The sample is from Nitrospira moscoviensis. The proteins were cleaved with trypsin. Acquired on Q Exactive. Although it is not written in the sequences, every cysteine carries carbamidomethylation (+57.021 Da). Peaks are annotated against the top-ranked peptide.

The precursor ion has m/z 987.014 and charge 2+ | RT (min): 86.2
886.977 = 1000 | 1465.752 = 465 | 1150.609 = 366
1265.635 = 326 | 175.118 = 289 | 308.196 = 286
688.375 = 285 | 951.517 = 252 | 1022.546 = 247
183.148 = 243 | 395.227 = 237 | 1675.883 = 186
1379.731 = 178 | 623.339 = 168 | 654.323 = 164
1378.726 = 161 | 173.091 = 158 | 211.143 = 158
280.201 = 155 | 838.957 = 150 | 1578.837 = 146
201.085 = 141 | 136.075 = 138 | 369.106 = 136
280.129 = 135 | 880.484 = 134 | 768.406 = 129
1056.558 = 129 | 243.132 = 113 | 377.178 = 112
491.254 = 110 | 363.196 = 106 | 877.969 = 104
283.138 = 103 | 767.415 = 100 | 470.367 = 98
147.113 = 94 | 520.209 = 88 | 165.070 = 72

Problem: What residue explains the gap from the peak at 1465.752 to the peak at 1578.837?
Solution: The gap is 113.085, which matches leucine or isoleucine (L/I), residue mass 113.084.

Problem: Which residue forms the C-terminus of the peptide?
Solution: Arginine (R).

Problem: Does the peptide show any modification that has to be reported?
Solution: None to report.

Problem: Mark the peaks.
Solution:
* 175.118 = y1 +R
* 363.196 = y3 +ST
* 491.254 = y4 +Q
* 654.323 = y5 +Y
* 880.484 = y7 +LL
* 951.517 = y8 +A
* 1022.546 = y9 +A
* 1150.609 = y10 +Q
* 1265.635 = y11 +D
* 1378.726 = y12 +I
* 1465.752 = y13 +S
* 1578.837 = y14 +L
* 1675.883 = y15 +P
* 886.977 = y16(2+) +P
* 201.085 = b2 +EA
* 877.969 = y16-18(2+)
* 280.129 = b3-18
* 377.178 = b4-18
* 173.091 = a2
* 183.148 = internal PL-28
* 211.143 = internal PL
* 308.196 = internal PPL
* 395.227 = internal PPLS
* 623.339 = internal PPLSID
* 136.075 = Y immonium
* 1379.731 = y12 13C

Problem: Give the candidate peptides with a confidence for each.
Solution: EAPPLSIDQAALLYQSTR [confident, 99%]

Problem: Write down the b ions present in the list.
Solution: b2.

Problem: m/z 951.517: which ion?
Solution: At m/z 951.517 the ion is y8, which denotes the last 8 residues (ALLYQSTR), charge 1+.

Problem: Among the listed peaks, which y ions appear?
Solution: y1, y3, y4, y5, y7, y8, y9, y10, y11, y12, y13, y14, y15 and y16.